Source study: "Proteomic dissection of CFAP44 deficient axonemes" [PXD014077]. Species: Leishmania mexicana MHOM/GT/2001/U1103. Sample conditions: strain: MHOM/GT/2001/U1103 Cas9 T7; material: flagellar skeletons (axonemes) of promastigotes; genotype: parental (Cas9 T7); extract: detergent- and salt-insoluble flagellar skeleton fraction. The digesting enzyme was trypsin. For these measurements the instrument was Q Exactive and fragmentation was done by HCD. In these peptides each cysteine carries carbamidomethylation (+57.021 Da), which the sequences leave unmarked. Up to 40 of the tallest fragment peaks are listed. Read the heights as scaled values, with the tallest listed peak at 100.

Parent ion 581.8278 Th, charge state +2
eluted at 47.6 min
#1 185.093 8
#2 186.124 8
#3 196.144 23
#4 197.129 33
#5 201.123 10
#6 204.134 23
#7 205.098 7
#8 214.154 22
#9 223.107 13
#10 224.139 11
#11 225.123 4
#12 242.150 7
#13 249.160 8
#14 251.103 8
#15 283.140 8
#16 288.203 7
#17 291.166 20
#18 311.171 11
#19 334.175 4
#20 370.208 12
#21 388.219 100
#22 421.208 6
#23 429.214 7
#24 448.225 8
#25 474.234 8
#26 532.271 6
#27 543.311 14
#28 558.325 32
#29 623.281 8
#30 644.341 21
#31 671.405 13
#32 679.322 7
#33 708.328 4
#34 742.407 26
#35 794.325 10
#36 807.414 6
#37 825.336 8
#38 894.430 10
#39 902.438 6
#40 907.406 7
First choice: QLSYIGLPSGK
Estimated probability: 99%
Formula: C53H87N13O16
Calculated mass: 1161.6394 Da
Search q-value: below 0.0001
Organism: Leishmania mexicana
Residues the ladder does not order: Q1-L2, S3-Y4, G6-L7, G10-K11
Marked peaks:
| m/z | ion |
|---|---|
| 185.093 | internal PS |
| 186.124 | y2-H2O |
| 201.123 | internal LS |
| 204.134 | y2 |
| 214.154 | a2 |
| 223.107 | internal SY-CO |
| 224.139 | b2-H2O |
| 225.123 | b2-NH3 |
| 242.150 | b2 |
| 251.103 | internal SY |
| 291.166 | y3 |
| 311.171 | b3-H2O |
| 334.175 | internal YIG |
| 370.208 | y4-H2O |
| 388.219 | y4 |
| 421.208 | internal SYIG |
| 474.234 | b4-H2O |
| 558.325 | y6 |
| 644.341 | b6-H2O |
| 671.405 | y7 |